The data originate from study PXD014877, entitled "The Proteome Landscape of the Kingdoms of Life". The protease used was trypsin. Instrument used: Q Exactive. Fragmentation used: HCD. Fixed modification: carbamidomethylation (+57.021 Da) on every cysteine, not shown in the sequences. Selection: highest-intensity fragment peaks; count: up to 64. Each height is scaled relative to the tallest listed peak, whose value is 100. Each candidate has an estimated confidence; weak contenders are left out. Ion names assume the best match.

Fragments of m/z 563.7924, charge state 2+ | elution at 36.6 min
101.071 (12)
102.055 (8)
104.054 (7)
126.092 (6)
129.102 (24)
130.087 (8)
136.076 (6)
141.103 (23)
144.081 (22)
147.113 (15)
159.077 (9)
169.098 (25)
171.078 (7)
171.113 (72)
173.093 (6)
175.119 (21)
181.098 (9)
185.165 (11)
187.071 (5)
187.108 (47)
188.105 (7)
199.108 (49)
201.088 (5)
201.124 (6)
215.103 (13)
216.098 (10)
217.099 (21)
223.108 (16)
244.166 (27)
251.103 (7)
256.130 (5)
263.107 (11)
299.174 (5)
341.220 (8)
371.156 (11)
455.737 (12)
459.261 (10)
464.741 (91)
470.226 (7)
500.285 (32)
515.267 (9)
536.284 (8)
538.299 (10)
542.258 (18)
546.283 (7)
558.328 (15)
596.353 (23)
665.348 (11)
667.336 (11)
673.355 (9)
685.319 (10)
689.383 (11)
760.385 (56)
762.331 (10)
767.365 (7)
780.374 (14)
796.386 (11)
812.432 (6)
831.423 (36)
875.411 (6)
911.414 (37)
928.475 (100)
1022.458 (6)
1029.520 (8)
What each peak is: 928.48 = y9, 464.74 = y9++, 171.11 = a2, 760.39 = y7, 199.11 = b2, 187.11 = int VS, 831.42 = y8, 244.17 = y2, 169.10 = int PA, 129.10 = y1-H2O, 141.10 = int PA-CO, 147.11 = y1, 558.33 = y5, 215.10 = int DV, 101.07 = immonium Q, 455.74 = y9-H2O++, 371.16 = int PASD, 459.26 = y4, 216.10 = int SQ, 515.27 = y10++, 181.10 = b2-H2O, 673.36 = y6, 159.08 = int AS, 130.09 = y1-NH3, 1029.52 = y10, 188.11 = int SQ-CO, 470.23 = int PASDV, 256.13 = int PAS
Best candidate: PTPASDVSQPK (99%)
Elemental formula: C48H79N13O18; Share of listed intensity explained: 63%; Bond coverage: 9 of 10; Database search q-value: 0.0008; Protein: Tetratricopeptide repeat and ankyrin repeat containing 1 (TRANK1, A0A8V0YQJ5); Location: 698-708; Neutral mass: 1125.570 Da; Residues the ladder does not order: S8-Q9